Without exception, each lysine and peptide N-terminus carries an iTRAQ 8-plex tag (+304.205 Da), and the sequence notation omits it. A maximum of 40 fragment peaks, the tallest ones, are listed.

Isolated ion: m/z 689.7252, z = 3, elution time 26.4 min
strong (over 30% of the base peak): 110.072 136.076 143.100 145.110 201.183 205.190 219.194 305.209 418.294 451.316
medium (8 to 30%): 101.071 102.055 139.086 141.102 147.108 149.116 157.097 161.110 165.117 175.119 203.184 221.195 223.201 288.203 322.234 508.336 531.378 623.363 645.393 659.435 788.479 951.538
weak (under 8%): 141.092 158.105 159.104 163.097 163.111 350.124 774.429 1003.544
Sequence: ILQEYITQEGHK
ID confidence: 0.99
Neutral mass: 2066.154 Da
Order not shown by the fragments: T7-Q8, G10-H11
Peak annotations: 451.316 [y1], 136.076 [imm. Y], 110.072 [imm. H], 418.294 [b1], 305.209 [tag ion], 788.479 [b4], 951.538 [b5], 101.071 [imm. Q], 659.435 [b3], 531.378 [b2], 645.393 [y3], 102.055 [imm. E], 774.429 [y4], 1003.544 [y6]

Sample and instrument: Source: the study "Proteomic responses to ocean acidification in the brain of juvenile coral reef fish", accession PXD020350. Organism: Acanthochromis polyacanthus. The sample: material: whole brain; time: juvenile, 5 weeks old; extract: protein, tryptic peptides, SCX fractionated; mixed channels: control and elevated CO2 (short-term, long-term, inter-generational) for sensitive and tolerant parental phenotypes. Proteins were digested with trypsin. For these measurements the instrument was Q Exactive HF.